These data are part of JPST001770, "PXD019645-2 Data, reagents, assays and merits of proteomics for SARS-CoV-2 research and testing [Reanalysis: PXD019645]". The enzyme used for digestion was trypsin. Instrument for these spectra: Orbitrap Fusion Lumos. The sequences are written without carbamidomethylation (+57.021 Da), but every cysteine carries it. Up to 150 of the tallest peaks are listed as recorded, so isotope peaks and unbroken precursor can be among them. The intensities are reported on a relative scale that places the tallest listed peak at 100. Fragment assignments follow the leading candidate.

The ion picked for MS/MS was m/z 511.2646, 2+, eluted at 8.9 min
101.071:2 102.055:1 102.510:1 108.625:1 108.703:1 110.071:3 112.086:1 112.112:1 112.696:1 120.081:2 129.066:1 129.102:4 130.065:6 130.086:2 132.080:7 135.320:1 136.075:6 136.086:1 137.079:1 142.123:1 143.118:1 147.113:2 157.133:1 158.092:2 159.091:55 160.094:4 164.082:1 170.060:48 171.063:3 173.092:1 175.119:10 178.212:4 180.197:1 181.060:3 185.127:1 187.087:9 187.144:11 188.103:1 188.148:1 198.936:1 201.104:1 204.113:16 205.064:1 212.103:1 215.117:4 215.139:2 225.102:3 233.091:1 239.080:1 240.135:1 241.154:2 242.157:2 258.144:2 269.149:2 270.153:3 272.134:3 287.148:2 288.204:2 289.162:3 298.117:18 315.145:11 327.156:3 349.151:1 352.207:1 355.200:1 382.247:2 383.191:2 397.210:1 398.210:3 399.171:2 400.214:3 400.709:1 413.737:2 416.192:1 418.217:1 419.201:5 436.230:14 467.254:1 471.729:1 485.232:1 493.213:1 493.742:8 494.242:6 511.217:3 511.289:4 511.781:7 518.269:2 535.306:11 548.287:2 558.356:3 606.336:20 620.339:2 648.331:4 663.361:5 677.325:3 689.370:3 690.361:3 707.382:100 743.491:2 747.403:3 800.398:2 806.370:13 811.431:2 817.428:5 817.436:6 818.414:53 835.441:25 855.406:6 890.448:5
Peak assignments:
y_1 175.119
y_2 289.162
y_3 436.230
y_5 606.336
y_6 707.382
y_7 835.441
b_2 315.145
b_3 416.192
y_1-NH3 158.092
y_2-NH3 272.134
y_3-H2O 418.217
y_3-NH3 419.201
y_4-NH3 518.269
y_6-H2O 689.370
y_6-NH3 690.361
y_7-H2O 817.428
y_7-NH3 818.414
b_2-NH3 298.117
a_2 287.148
internal TA 173.092
imm. Q 101.071
imm. R-NH3 112.086
imm. F 120.081
imm. W 159.091
imm. W iso1 160.094
Best match: WQTAVFNR
How sure: secure
Other possibilities: none close
Calculated mass: 1020.5141 Da
Precursor error: +0.5 ppm
Backbone bonds with an ion: 6 of 7
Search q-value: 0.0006
Measured neutral mass: 1020.515 Da
Residues whose order the peaks leave open: A4-V5